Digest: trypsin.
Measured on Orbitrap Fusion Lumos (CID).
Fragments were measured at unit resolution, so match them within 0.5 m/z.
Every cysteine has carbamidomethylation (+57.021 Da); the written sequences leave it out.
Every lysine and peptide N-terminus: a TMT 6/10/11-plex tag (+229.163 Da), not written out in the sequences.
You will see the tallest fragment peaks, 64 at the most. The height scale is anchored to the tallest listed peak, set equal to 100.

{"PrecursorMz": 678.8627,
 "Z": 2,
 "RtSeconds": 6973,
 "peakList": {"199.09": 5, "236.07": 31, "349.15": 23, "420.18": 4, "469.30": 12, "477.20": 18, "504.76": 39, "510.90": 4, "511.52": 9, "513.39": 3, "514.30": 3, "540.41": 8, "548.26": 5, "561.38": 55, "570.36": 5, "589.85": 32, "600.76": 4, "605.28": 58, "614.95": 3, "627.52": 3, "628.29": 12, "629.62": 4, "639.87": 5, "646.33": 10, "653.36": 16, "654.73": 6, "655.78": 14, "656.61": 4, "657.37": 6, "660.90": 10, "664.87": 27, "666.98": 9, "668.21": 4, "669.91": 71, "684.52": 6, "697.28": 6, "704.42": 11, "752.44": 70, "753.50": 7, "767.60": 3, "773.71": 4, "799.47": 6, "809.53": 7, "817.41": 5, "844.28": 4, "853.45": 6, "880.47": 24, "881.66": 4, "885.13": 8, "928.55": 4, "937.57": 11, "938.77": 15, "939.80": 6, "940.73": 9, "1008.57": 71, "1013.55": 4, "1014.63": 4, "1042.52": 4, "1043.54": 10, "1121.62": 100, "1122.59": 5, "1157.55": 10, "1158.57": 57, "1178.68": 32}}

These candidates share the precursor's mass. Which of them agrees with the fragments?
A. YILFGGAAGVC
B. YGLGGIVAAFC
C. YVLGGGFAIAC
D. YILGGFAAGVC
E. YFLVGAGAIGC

YFLVGAGAIGC, choice E.

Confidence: very strong
Fragment ions: 236.07 y2, 349.15 y3, 420.18 y4, 477.20 y5, 548.26 y6, 605.28 y7, 704.42 y8, 817.41 y9, 540.41 b2, 653.36 b3, 752.44 b4, 809.53 b5, 880.47 b6, 937.57 b7, 1008.57 b8, 1121.62 b9, 1178.68 b10, 799.47 y9-H2O, 669.91 prec-H2O++, 753.50 b4 isotope, 881.66 b6 isotope, 1122.59 b9 isotope